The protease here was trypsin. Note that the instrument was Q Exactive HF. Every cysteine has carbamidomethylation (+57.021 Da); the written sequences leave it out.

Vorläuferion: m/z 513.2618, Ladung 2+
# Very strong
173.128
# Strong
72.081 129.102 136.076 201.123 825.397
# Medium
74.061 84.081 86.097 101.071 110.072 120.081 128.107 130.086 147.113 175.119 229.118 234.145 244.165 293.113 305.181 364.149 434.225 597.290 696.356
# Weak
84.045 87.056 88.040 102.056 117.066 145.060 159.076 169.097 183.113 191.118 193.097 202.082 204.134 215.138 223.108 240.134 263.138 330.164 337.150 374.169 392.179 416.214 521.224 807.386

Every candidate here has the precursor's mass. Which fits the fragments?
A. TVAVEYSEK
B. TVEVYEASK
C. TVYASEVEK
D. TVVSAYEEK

B, that is, TVEVYEASK. Matched b and y fragment ions: 3 for A, 9 for B, 3 for C and 3 for D.

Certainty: 99%
Ion assignments: 72.081 -> imm(V); 74.061 -> a1; 84.045 -> imm(E-H2O); 84.081 -> imm(K-NH3); 102.056 -> imm(E); 129.102 -> y1-H2O; 130.086 -> y1-NH3; 136.076 -> imm(Y); 147.113 -> y1; 159.076 -> int AS; 173.128 -> a2; 183.113 -> b2-H2O; 201.123 -> b2; 229.118 -> int VE; 234.145 -> y2; 263.138 -> int VY; 293.113 -> int YE; 305.181 -> y3; 330.164 -> b3; 364.149 -> int YEA; 374.169 -> int EVY-H2O; 392.179 -> int EVY; 416.214 -> y4-H2O; 434.225 -> y4; 521.224 -> int EVYE; 597.290 -> y5; 696.356 -> y6; 807.386 -> y7-H2O; 825.397 -> y7